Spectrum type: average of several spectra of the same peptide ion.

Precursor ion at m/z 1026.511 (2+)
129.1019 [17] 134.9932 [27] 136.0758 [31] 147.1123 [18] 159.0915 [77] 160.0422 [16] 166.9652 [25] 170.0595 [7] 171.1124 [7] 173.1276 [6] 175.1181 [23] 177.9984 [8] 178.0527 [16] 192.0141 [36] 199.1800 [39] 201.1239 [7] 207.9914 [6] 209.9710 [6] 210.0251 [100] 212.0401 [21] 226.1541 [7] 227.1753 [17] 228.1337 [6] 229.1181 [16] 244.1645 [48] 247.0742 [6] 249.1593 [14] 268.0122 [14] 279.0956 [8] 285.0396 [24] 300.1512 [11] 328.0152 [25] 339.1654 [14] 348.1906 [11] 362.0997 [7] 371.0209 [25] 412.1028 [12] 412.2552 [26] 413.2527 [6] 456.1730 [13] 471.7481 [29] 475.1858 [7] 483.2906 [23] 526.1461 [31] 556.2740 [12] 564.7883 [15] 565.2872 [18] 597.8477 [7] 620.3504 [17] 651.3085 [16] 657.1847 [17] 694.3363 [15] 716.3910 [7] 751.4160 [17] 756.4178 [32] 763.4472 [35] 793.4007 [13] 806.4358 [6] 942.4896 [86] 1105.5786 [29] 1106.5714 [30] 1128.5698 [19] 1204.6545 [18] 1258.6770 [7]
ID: DLRCVNM(ox)VADLWHAPAPK
Match confidence: firm, 99%
Explained intensity: 27%; Cleavages seen: 9 of 17; Stretches of unproven order: D1-L2, R3-M7, A9-L11, P15-A16
Fragment matches:
129.1019 [17](y1-H2O) 134.9932 [27](n/a) 136.0758 [31](n/a) 147.1123 [18](y1) 159.0915 [77](immonium W) 160.0422 [16](n/a) 166.9652 [25](n/a) 170.0595 [7](n/a) 171.1124 [7](n/a) 173.1276 [6](n/a) 175.1181 [23](n/a) 177.9984 [8](n/a) 178.0527 [16](n/a) 192.0141 [36](n/a) 199.1800 [39](n/a) 201.1239 [7](a2) 207.9914 [6](n/a) 209.9710 [6](n/a) 210.0251 [100](n/a) 212.0401 [21](n/a) 226.1541 [7](y2-H2O) 227.1753 [17](n/a) 228.1337 [6](n/a) 229.1181 [16](b2) 244.1645 [48](y2) 247.0742 [6](n/a) 249.1593 [14](n/a) 268.0122 [14](n/a) 279.0956 [8](n/a) 285.0396 [24](n/a) 300.1512 [11](internal-ADL) 328.0152 [25](n/a) 339.1654 [14](n/a) 348.1906 [11](n/a) 362.0997 [7](n/a) 371.0209 [25](n/a) 412.1028 [12](n/a) 412.2552 [26](y4) 413.2527 [6](y4 M+1) 456.1730 [13](n/a) 471.7481 [29](n/a) 475.1858 [7](n/a) 483.2906 [23](y5) 526.1461 [31](n/a) 556.2740 [12](n/a) 564.7883 [15](n/a) 565.2872 [18](n/a) 597.8477 [7](n/a) 620.3504 [17](y6) 651.3085 [16](n/a) 657.1847 [17](n/a) 694.3363 [15](n/a) 716.3910 [7](n/a) 751.4160 [17](n/a) 756.4178 [32](n/a) 763.4472 [35](n/a) 793.4007 [13](n/a) 806.4358 [6](y7) 942.4896 [86](n/a) 1105.5786 [29](y10) 1106.5714 [30](y10 M+1) 1128.5698 [19](n/a) 1204.6545 [18](y11) 1258.6770 [7](n/a)

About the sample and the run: Sample: Escherichia coli. Fragmentation was done with HCD.